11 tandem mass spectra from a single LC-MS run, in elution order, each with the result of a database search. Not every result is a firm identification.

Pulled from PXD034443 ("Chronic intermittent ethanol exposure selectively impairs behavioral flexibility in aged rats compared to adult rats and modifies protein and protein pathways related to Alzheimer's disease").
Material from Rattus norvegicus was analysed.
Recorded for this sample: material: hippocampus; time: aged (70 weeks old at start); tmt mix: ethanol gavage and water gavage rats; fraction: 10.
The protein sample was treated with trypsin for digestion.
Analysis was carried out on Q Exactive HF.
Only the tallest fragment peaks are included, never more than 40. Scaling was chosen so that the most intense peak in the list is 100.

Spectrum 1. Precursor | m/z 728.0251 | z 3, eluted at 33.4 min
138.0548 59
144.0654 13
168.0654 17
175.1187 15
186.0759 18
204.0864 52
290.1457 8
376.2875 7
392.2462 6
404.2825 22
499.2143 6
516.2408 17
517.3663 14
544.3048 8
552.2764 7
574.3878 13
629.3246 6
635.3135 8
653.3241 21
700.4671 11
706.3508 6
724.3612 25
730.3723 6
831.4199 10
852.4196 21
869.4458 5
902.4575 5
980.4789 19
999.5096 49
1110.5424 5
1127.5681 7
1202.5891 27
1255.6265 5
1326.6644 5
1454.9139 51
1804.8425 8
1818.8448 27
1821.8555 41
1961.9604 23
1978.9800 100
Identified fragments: {"138.0548": "HexNAc fragment oxonium", "144.0654": "HexNAc fragment oxonium", "168.0654": "HexNAc-2H2O oxonium", "175.1187": "y1", "186.0759": "HexNAc-H2O oxonium", "204.0864": "HexNAc oxonium", "290.1457": "y2", "392.2462": "b1", "499.2143": "y4-17", "516.2408": "y4", "552.2764": "b2", "629.3246": "y5", "635.3135": "b3-18", "653.3241": "b3", "706.3508": "b4-18", "724.3612": "b4", "730.3723": "y6", "831.4199": "y7", "852.4196": "b5", "902.4575": "y8", "980.4789": "b6", "999.5096": "y9", "1110.5424": "y10-17", "1127.5681": "y10", "1255.6265": "y11", "1326.6644": "y12", "1978.9800": "Y0"}
Top hit: (+304.21)-SC(+57.02)TAQQPATTLPEDR + O-linked sugar of composition HexNAc1 (+203.079 Da) (site open)
Confidence in the match: very likely
Neutral mass: 2181.053 Da

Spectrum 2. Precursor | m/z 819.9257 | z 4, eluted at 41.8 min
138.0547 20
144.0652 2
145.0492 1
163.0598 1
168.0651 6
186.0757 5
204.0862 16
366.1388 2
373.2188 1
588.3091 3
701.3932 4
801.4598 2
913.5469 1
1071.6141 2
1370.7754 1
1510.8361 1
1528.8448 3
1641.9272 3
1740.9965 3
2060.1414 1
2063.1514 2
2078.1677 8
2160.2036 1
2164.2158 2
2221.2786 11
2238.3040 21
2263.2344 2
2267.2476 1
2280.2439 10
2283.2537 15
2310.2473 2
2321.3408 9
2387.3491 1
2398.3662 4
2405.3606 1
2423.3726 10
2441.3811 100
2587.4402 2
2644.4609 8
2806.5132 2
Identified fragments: {"138.0547": "HexNAc fragment oxonium", "144.0652": "HexNAc fragment oxonium", "168.0651": "HexNAc-2H2O oxonium", "186.0757": "HexNAc-H2O oxonium", "204.0862": "HexNAc oxonium", "366.1388": "HexHexNAc oxonium", "373.2188": "y3", "588.3091": "y5", "701.3932": "y6", "913.5469": "y8", "1071.6141": "y10", "2238.3040": "Y0", "2441.3811": "Y1", "2587.4402": "Y1+Fuc", "2644.4609": "Y2", "2806.5132": "Y3"}
Top hit: (+304.21)-GK(+304.21)AN(+1038.38)STGTLVITNPTR
Confidence in the match: very likely
Neutral mass: 3275.674 Da

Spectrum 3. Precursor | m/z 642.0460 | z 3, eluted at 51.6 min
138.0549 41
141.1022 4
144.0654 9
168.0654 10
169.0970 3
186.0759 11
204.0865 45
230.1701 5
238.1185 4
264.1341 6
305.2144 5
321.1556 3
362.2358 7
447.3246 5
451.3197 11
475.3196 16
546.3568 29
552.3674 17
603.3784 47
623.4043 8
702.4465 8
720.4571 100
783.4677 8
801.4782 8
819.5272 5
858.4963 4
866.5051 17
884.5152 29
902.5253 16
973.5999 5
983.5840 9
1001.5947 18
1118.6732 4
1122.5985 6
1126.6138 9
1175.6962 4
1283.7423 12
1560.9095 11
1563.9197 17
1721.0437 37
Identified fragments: {"138.0549": "HexNAc fragment oxonium", "141.1022": "int PA-28", "144.0654": "HexNAc fragment oxonium", "168.0654": "HexNAc-2H2O oxonium", "169.0970": "int PA", "186.0759": "HexNAc-H2O oxonium", "204.0865": "HexNAc oxonium", "305.2144": "cleaved tag", "362.2358": "b1", "447.3246": "a2", "451.3197": "y1", "475.3196": "b2", "546.3568": "b3", "552.3674": "y2", "603.3784": "b4", "623.4043": "y3", "702.4465": "y4-18", "720.4571": "y4", "783.4677": "b6-18", "801.4782": "b6", "819.5272": "y5", "884.5152": "b7-18", "902.5253": "b7", "973.5999": "a8", "983.5840": "b8-18", "1001.5947": "b8", "1118.6732": "y8", "1175.6962": "y9", "1721.0437": "Y0"}
Top hit: (+304.21)-GLAGPTTVPATK(+304.21) with O-linked sugar of composition HexNAc1 (+203.079 Da); the site is not settled
Confidence in the match: very likely
Neutral mass: 1923.116 Da

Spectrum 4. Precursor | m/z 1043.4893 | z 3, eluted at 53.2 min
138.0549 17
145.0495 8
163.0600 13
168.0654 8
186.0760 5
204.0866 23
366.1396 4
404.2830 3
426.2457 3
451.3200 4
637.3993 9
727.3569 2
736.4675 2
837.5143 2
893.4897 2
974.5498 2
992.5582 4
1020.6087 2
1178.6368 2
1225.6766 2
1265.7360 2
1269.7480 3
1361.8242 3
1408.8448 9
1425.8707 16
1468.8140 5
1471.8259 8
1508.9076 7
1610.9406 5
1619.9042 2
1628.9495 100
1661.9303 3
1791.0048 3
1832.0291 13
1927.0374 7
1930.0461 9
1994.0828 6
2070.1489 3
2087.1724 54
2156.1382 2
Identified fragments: {"138.0549": "HexNAc fragment oxonium", "168.0654": "HexNAc-2H2O oxonium", "186.0760": "HexNAc-H2O oxonium", "204.0866": "HexNAc oxonium", "366.1396": "HexHexNAc oxonium", "404.2830": "b1", "451.3200": "y1", "637.3993": "y2", "736.4675": "y3", "837.5143": "y4", "1425.8707": "Y0", "1628.9495": "Y1", "1832.0291": "Y2", "1994.0828": "Y3", "2156.1382": "Y4"}
Top hit: (+304.21)-VN(+1702.58)ATVWK(+304.21)
Confidence in the match: very likely
Neutral mass: 3127.446 Da

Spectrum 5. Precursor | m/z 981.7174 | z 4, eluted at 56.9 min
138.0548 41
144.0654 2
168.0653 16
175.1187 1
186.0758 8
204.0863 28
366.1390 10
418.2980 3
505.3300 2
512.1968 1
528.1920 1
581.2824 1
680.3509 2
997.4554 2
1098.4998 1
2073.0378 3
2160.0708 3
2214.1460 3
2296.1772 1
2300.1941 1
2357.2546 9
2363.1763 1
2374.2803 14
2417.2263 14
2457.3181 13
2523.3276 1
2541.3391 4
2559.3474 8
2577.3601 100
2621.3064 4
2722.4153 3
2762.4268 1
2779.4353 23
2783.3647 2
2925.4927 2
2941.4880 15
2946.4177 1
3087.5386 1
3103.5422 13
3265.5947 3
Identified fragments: {"138.0548": "HexNAc fragment oxonium", "144.0654": "HexNAc fragment oxonium", "168.0653": "HexNAc-2H2O oxonium", "175.1187": "y1", "186.0758": "HexNAc-H2O oxonium", "204.0863": "HexNAc oxonium", "366.1390": "HexHexNAc oxonium", "418.2980": "b1", "505.3300": "b2", "512.1968": "HexHexNAcFuc oxonium", "528.1920": "Hex2HexNAc oxonium", "581.2824": "y4", "680.3509": "y5", "997.4554": "y8", "1098.4998": "y9", "2374.2803": "Y0", "2577.3601": "Y1"}
Top hit: (+304.21)-ISPGK(+304.21)NATGMEVGWYR plus an N-glycan near 1550 Da; its composition is open
Confidence in the match: very likely
Neutral mass: 3922.840 Da

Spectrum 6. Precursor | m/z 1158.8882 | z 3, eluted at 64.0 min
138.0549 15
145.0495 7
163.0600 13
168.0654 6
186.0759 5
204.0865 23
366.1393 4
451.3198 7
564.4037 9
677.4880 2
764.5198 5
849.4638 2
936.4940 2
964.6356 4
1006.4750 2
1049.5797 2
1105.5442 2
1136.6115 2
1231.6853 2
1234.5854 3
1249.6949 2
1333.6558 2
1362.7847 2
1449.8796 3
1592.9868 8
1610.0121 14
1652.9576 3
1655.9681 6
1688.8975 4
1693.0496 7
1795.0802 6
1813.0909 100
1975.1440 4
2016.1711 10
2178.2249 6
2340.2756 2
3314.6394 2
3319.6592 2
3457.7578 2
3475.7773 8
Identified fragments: {"138.0549": "HexNAc fragment oxonium", "168.0654": "HexNAc-2H2O oxonium", "186.0759": "HexNAc-H2O oxonium", "204.0865": "HexNAc oxonium", "366.1393": "HexHexNAc oxonium", "451.3198": "y1", "564.4037": "y2", "677.4880": "y3", "764.5198": "y4", "964.6356": "y6", "1610.0121": "Y0", "1813.0909": "Y1", "2016.1711": "Y2", "2178.2249": "Y3", "2340.2756": "Y4"}
Top hit: (+304.21)-QN(+1864.63)VSLSILK(+304.21)
Confidence in the match: very likely
Neutral mass: 3473.643 Da

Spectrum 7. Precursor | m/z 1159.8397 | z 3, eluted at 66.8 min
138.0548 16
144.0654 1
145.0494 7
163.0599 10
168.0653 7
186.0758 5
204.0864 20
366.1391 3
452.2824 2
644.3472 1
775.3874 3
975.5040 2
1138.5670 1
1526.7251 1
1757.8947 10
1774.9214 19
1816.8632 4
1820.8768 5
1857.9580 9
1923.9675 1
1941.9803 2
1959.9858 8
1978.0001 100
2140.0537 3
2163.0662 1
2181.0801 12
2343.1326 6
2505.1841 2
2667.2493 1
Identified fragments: {"138.0548": "HexNAc fragment oxonium", "144.0654": "HexNAc fragment oxonium", "168.0653": "HexNAc-2H2O oxonium", "186.0758": "HexNAc-H2O oxonium", "204.0864": "HexNAc oxonium", "366.1391": "HexHexNAc oxonium", "452.2824": "b1", "644.3472": "y5", "775.3874": "y6", "975.5040": "y8", "1138.5670": "y9", "1774.9214": "Y0", "1978.0001": "Y1", "2181.0801": "Y2", "2343.1326": "Y3", "2505.1841": "Y4", "2667.2493": "Y5"}
Top hit: (+304.21)-FAN(+1702.58)YSIMNLQNR
Confidence in the match: very likely
Neutral mass: 3476.497 Da

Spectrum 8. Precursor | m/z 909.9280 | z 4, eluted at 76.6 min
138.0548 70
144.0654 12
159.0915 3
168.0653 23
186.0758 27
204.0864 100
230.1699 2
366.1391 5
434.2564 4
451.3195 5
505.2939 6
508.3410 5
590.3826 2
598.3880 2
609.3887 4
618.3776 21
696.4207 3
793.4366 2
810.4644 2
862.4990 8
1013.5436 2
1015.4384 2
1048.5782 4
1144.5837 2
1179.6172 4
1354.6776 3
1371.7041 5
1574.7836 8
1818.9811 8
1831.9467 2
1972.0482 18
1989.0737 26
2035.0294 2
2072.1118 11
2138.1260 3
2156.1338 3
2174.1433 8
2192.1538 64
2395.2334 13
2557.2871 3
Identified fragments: {"138.0548": "HexNAc fragment oxonium", "144.0654": "HexNAc fragment oxonium", "159.0915": "immonium W", "168.0653": "HexNAc-2H2O oxonium", "186.0758": "HexNAc-H2O oxonium", "204.0864": "HexNAc oxonium", "366.1391": "HexHexNAc oxonium", "434.2564": "b1", "451.3195": "y1", "505.2939": "b2", "508.3410": "y2", "590.3826": "a3", "609.3887": "y3", "618.3776": "b3", "696.4207": "y4", "793.4366": "y5-17", "810.4644": "y5", "862.4990": "b5", "1048.5782": "b6", "1179.6172": "b7", "1354.6776": "y9-17", "1371.7041": "y9", "1989.0737": "Y0", "2192.1538": "Y1", "2395.2334": "Y2", "2557.2871": "Y3"}
Top hit: (+304.21)-EALPFWMNSTGK(+304.21), glycosylated (about 1648 Da of glycan, composition uncertain)
Confidence in the match: very likely
Neutral mass: 3635.683 Da

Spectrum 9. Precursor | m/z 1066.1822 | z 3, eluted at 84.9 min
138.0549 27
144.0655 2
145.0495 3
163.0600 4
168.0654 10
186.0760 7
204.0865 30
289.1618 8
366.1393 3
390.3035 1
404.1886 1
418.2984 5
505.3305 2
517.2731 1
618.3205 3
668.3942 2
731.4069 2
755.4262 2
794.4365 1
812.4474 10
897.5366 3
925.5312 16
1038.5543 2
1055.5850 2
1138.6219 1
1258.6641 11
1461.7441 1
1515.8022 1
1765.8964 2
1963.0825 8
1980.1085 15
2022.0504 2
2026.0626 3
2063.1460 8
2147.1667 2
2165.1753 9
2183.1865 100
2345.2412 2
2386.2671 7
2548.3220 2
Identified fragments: {"138.0549": "HexNAc fragment oxonium", "144.0655": "HexNAc fragment oxonium", "168.0654": "HexNAc-2H2O oxonium", "186.0760": "HexNAc-H2O oxonium", "204.0865": "HexNAc oxonium", "289.1618": "y2", "366.1393": "HexHexNAc oxonium", "390.3035": "a1", "404.1886": "y3", "418.2984": "b1", "505.3305": "b2", "517.2731": "y4", "618.3205": "y5", "668.3942": "b3", "731.4069": "y6", "755.4262": "b4", "794.4365": "b5-18", "812.4474": "b5", "897.5366": "a6", "925.5312": "b6", "1038.5543": "y9-17", "1055.5850": "y9", "1980.1085": "Y0", "2183.1865": "Y1", "2386.2671": "Y2", "2548.3220": "Y3"}
Top hit: (+304.21)-LSYSGIPLN(+1216.42)LTLDNR
Confidence in the match: very likely
Neutral mass: 3195.525 Da

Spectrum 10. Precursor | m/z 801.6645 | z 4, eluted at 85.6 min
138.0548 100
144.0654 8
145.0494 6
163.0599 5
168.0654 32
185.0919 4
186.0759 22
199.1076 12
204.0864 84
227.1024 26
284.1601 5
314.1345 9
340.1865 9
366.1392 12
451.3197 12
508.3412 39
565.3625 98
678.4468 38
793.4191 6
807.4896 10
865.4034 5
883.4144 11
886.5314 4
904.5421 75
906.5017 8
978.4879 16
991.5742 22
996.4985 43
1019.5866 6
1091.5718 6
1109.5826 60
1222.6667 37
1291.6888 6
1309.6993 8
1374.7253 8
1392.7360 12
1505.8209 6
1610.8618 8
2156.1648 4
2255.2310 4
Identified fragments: no assignments
Top hit: unassigned
Neutral mass: 3202.629 Da

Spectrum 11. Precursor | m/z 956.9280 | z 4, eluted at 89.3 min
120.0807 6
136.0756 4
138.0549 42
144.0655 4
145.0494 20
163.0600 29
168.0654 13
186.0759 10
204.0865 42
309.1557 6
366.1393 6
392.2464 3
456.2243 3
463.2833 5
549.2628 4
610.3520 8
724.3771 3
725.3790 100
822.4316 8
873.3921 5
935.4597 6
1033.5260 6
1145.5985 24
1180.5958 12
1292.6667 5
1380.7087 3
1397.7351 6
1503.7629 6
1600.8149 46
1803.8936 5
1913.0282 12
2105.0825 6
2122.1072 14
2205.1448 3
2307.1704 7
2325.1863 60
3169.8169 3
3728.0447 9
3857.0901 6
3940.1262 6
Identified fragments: {"120.0807": "immonium F", "138.0549": "HexNAc fragment oxonium", "144.0655": "HexNAc fragment oxonium", "168.0654": "HexNAc-2H2O oxonium", "186.0759": "HexNAc-H2O oxonium", "204.0865": "HexNAc oxonium", "309.1557": "int PPN", "366.1393": "HexHexNAc oxonium", "392.2464": "b1", "456.2243": "int PPNF", "463.2833": "b2", "610.3520": "b3", "725.3790": "b4", "822.4316": "b5", "1033.5260": "b7", "1180.5958": "b8", "1380.7087": "y12-17", "1397.7351": "y12", "2122.1072": "Y0", "2325.1863": "Y1"}
Top hit: (+304.21)-SAFDPPNFPIC(+57.02)LLGN(+1702.58)R
Confidence in the match: very likely
Neutral mass: 3823.683 Da